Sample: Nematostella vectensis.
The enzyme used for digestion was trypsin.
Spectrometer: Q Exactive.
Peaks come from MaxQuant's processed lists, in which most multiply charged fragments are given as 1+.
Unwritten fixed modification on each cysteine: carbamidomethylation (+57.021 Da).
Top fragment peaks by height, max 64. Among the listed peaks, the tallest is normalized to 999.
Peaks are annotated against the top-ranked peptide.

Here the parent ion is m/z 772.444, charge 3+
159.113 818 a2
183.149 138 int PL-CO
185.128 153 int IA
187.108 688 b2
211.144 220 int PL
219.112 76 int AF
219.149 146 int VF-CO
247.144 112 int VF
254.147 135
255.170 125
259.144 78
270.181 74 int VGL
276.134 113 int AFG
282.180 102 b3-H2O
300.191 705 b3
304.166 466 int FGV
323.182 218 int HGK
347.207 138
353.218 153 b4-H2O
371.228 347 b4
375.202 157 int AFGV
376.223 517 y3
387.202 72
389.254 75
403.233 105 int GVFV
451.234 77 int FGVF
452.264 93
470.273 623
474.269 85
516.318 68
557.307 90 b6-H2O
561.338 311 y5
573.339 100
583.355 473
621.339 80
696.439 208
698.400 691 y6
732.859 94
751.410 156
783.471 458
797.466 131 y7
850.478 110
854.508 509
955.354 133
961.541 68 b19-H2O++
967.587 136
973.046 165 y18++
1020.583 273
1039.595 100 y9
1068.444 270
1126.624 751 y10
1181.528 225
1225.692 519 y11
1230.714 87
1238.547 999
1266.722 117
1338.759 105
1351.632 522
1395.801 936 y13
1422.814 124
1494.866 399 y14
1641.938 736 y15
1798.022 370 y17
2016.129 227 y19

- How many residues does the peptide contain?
  The peptide is 22 residues long.

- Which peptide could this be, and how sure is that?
  SVIAFGVFVGLVSELVHGKPLF
Confidence in the match: firm, 99%

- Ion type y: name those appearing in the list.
  y3, y5, y6, y7, y9, y10, y11, y13, y14, y15, y17, y18 and y19.